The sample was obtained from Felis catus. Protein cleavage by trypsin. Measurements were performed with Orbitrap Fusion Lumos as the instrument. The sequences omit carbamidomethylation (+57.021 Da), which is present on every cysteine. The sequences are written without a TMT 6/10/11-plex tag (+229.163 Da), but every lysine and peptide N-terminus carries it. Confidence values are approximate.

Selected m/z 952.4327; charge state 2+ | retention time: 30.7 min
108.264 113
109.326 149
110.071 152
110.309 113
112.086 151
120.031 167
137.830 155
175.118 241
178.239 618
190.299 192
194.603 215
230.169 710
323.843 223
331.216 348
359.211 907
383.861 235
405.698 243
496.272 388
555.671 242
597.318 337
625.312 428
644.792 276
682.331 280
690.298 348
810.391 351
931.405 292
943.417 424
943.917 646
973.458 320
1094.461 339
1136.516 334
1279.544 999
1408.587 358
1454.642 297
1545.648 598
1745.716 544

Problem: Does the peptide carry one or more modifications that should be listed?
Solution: No, nothing to report.

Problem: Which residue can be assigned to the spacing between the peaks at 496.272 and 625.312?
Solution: The gap equals 129.040 and corresponds to glutamate (E), which has a residue mass of 129.043.

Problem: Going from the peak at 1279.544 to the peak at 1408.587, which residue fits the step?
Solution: The interval measures 129.043 and matches glutamate (E), residue mass 129.043.

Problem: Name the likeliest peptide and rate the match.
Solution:
* EHEGQYYCTAFNR	firm

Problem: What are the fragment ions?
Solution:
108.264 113 [n/a]
109.326 149 [n/a]
110.071 152 [immonium H]
110.309 113 [n/a]
112.086 151 [immonium R-NH3]
120.031 167 [n/a]
137.830 155 [n/a]
175.118 241 [y_1]
178.239 618 [n/a]
190.299 192 [n/a]
194.603 215 [n/a]
230.169 710 [cleaved tag]
323.843 223 [n/a]
331.216 348 [a_1]
359.211 907 [b_1]
383.861 235 [n/a]
405.698 243 [n/a]
496.272 388 [b_2]
555.671 242 [n/a]
597.318 337 [a_3]
625.312 428 [b_3]
644.792 276 [n/a]
682.331 280 [b_4]
690.298 348 [b_9-H2O^2]
810.391 351 [b_5]
931.405 292 [y_7]
943.417 424 [p-H2O^2]
943.917 646 [p-NH3^2]
973.458 320 [b_6]
1094.461 339 [y_8]
1136.516 334 [b_7]
1279.544 999 [y_10]
1408.587 358 [y_11]
1454.642 297 [n/a]
1545.648 598 [y_12]
1745.716 544 [n/a]

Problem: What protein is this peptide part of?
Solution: Platelet endothelial cell adhesion molecule (PECAM1, A0ABI7ZV61), residues 565 to 577.

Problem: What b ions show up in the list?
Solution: b1, b2, b3, b4, b5, b6 and b7.

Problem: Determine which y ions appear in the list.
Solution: y1, y7, y8, y10, y11 and y12.